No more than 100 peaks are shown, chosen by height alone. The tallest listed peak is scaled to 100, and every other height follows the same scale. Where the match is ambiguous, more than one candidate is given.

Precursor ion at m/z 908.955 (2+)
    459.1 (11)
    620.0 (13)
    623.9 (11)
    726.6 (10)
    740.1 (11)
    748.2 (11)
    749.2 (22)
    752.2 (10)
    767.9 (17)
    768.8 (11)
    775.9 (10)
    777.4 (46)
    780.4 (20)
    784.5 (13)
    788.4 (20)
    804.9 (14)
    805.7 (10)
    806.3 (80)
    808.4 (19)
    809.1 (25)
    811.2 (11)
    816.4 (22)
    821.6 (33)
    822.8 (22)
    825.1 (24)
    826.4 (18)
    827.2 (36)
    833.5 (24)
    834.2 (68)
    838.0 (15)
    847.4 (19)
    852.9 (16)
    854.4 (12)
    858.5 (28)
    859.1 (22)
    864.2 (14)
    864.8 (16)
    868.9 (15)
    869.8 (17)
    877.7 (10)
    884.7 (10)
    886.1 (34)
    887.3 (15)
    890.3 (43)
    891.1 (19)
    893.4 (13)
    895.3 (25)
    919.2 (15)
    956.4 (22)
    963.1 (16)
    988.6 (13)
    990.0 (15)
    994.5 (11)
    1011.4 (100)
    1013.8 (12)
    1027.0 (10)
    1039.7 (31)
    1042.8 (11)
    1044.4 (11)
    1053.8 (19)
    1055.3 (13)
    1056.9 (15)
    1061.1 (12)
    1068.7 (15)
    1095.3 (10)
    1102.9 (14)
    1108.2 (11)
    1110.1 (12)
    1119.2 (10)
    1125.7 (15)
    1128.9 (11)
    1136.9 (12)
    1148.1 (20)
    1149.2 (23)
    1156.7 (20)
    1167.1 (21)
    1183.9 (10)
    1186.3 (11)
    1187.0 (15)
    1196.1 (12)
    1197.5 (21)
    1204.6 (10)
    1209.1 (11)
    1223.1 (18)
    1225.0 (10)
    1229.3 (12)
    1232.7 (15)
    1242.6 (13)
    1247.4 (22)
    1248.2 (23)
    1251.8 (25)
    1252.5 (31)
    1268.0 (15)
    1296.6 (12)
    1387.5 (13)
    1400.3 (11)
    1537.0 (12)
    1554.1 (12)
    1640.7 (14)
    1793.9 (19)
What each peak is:
620.0  y6
749.2  y7 +E
806.3  y8 +G
919.2  y9 +L
827.2  b8
1011.4  b10 +AL
1197.5  b12 +GE
1044.4  y11-NH3
Best match: VDLDALEAALGENTAALM
Assignment confidence: leaning

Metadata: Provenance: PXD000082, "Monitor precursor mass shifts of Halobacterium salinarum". Species listed for the study: Halobacterium salinarum and Homo sapiens. The study monitors systematic precursor mass shifts in high-resolution LC-MS/MS proteomics data, using tryptic digests of Halobacterium salinarum NRC-1 lysates, including a gas vesicle-depleted lysate, and human lung adenocarcinoma cell line lysates. This run is a gas vesicle-depleted lysate of H. salinarum NRC-1. Recorded for this sample: strain: NRC-1; material: gas vesicle-depleted cell lysate; medium: complex Halobacterium medium with trace metals (CM+). Peptides were generated by digestion with trypsin. Setup: LTQ Orbitrap, CID. Low-resolution MS/MS; allow 0.5 m/z on fragment masses.